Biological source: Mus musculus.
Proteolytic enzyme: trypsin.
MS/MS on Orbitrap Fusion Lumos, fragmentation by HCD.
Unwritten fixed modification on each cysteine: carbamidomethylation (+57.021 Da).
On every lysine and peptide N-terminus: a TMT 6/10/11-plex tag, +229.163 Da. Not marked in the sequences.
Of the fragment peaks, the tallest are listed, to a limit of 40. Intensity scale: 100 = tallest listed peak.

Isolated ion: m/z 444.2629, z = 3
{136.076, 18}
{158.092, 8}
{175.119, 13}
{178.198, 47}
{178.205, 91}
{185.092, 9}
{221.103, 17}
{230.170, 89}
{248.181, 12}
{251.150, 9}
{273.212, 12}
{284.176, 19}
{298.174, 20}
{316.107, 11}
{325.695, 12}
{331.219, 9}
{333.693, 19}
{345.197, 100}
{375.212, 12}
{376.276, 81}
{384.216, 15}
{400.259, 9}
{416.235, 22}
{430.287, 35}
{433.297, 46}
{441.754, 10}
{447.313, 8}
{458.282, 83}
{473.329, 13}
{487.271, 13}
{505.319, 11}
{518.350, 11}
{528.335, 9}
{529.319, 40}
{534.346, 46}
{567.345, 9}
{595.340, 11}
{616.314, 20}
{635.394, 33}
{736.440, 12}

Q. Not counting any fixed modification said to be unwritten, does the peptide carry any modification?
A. No modifications to list.

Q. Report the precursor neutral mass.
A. Multiplying (m/z − 1.00728) by 3 gives a neutral mass of 1329.767 Da.

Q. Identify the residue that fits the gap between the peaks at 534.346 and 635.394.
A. Difference 101.048, in line with threonine (T) (residue mass 101.048).

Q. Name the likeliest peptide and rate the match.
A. DIHTTTGK - 0.99

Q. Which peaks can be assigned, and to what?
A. {"y1": 376.276, "y2": 433.297, "y3": 534.346, "y4": 635.394, "y5": 736.440, "b1": 345.197, "b2": 458.282, "b3": 595.340, "b3(2+)": 298.174, "a2": 430.287, "a3": 567.345, "IH internal": 251.150, "intact tag": 230.170}

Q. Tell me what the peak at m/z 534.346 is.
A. The peak at m/z 534.346 is the ion y3, which here means the last 3 residues (TGK), charge 1+.

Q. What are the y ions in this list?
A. y1, y2, y3, y4 and y5.

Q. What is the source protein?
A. Phosphatidylserine synthase 1 (Ptdss1, Q99LH2), residues 252 to 259 (other genes whose proteins hold it: 1).